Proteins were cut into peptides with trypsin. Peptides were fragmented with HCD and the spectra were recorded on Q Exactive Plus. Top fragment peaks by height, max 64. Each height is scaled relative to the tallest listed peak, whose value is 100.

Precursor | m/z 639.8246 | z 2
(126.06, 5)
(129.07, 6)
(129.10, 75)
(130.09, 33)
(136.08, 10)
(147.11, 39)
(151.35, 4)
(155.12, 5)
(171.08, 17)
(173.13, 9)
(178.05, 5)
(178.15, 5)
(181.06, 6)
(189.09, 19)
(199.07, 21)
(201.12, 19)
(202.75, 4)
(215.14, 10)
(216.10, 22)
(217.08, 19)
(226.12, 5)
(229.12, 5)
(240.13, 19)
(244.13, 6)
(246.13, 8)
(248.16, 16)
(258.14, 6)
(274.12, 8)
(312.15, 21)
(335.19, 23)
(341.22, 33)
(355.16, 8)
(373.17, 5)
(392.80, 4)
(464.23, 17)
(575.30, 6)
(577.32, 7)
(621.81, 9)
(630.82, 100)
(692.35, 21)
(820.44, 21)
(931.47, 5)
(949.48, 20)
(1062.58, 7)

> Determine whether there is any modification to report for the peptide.
Negative.

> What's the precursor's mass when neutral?
1277.635 Da, calculated as (m/z − 1.00728) × 2.

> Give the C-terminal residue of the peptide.
It is lysine (K).

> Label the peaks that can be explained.
y1-H2O 129.10; y1-NH3 130.09; y1 147.11; int SI-CO 173.13; a2 189.09; b2-H2O 199.07; int SI 201.12; b2 217.08; int DI 229.12; int EK-H2O 240.13; int KD 244.13; y2 248.16; int EK 258.14; b3-H2O 312.15; y3 335.19; int EKD-H2O 355.16; int EKD 373.17; y4 464.23; y10++ 575.30; y5 577.32; parent-H2O++ 630.82; y6 692.35; y7 820.44; y8-H2O 931.47; y8 949.48; y9 1062.58

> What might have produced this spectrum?
ESIEKDIESTK
Match probability: 0.99

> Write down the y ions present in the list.
y1, y2, y3, y4, y5, y6, y7, y8, y9 and y10.

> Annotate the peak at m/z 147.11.
m/z 147.11 corresponds to y1, i.e. the last residue (K), charge 1+.

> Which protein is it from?
Cell division cycle protein 48 (cdcD, P90532), residues 699 to 709.